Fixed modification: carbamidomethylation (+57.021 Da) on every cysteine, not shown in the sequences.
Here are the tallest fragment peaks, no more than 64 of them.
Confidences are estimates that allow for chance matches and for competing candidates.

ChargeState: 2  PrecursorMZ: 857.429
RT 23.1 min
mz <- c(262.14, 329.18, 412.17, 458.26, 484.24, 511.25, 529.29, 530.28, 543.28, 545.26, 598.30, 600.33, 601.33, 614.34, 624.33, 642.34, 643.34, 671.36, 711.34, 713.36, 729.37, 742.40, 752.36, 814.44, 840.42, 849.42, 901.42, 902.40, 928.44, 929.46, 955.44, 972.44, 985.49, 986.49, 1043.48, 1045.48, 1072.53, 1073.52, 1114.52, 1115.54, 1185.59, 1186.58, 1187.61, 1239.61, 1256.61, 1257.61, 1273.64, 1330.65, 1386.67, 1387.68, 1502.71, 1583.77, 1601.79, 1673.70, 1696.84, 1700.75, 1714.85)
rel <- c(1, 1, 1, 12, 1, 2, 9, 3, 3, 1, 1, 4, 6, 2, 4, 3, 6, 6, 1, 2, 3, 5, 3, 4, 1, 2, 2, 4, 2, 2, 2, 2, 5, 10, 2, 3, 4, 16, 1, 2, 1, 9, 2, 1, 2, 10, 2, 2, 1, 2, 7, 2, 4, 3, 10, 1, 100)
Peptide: IVDGGSLSGDAAAAAPVDK 99%
Modified residues: none; Intensity explained: 24%; Cleavages seen: 10 of 18; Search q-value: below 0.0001; Protein: thioredoxin-dependent peroxiredoxin (PDIGIT_LOCUS11305, A0A9W4XN91); Residues: 212-230; Taxon: Periconia digitata
Matched peaks: 262.14 y2; 458.26 y4; 484.24 y11-H2O++; 511.25 b6-H2O; 529.29 y5; 600.33 y6; 614.34 a7; 624.33 b7-H2O; 642.34 b7; 671.36 y7; 729.37 b8; 742.40 y8; 901.42 b10; 972.44 b11; 985.49 y11; 1043.48 b12; 1072.53 y12; 1114.52 b13; 1185.59 b14; 1256.61 b15; 1386.67 y16; 1583.77 y18-NH3

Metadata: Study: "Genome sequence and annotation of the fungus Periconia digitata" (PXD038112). Sampled organism(s): Periconia digitata. The sample: strain: Y3 (CNCM I-4278); material: mycelium. Digestion protease: trypsin. MS/MS acquired on timsTOF Pro.